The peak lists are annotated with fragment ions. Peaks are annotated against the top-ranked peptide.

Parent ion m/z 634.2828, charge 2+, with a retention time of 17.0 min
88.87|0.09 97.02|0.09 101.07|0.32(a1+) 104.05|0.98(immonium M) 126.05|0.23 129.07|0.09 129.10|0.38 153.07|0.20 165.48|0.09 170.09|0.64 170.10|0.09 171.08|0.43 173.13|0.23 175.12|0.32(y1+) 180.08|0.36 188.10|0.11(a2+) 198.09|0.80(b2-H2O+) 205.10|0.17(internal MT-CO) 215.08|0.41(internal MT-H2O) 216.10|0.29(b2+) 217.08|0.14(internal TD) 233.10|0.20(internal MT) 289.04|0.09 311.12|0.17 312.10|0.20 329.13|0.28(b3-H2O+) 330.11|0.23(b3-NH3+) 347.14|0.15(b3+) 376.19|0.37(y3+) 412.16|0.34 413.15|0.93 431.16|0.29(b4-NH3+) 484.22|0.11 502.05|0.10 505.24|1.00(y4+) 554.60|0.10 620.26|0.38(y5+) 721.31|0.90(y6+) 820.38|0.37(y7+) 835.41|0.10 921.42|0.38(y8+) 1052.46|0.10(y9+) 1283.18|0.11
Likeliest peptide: QSMTVTDENSR [99%]
Modifications: none; Intensity explained: 61%; Protein's organism: Priestia megaterium; Measured neutral mass: 1266.551 Da

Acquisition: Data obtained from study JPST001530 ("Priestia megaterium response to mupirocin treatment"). Organism(s): Priestia megaterium NBRC 15308 = ATCC 14581. Conditions of this sample: strain: NBRC 15308 (ATCC 14581). Digestion was done with trypsin. Source instrument: Q Exactive.